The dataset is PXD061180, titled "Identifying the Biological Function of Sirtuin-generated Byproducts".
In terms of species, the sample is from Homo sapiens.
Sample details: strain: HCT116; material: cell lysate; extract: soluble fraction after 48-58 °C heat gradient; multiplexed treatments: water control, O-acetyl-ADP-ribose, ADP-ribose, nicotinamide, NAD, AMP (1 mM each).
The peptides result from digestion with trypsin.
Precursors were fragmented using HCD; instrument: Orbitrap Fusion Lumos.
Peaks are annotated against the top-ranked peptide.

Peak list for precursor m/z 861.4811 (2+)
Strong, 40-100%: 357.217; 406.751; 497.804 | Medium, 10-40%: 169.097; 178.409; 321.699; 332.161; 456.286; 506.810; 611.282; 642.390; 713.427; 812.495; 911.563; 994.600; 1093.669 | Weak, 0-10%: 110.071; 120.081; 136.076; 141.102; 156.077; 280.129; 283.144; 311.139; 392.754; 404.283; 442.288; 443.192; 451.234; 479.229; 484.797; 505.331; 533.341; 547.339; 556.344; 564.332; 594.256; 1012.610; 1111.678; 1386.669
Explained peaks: 280.13 = y2; 443.19 = y3; 611.28 = y5; 404.28 = b1; 505.33 = b2; 642.39 = b3; 713.43 = b4; 812.50 = b5; 911.56 = b6; 456.29 = b6 2+; 1012.61 = b7; 506.81 = b7 2+; 1111.68 = b8; 556.34 = b8 2+; 594.26 = y5-NH3; 994.60 = b7-H2O; 497.80 = b7-H2O 2+; 1093.67 = b8-H2O; 547.34 = b8-H2O 2+; 141.10 = int PA-CO; 169.10 = int PA; 283.14 = int YF-CO; 311.14 = int YF; 332.16 = int PAY; 479.23 = int PAYF; 110.07 = imm. H; 120.08 = imm. F; 136.08 = imm. Y
Match: [TMTpro]-VTHAVVTVPAYFN, probability 0.99
PTMs: a TMTpro tag on the N-terminus
Error: +0.2 ppm
Cleavages seen: 10 of 12
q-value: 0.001
Protein match: Endoplasmic reticulum chaperone BiP (HSPA5, P11021)
Position in protein: 165-177
Residues whose order the peaks leave open: P9-A10, F12-N13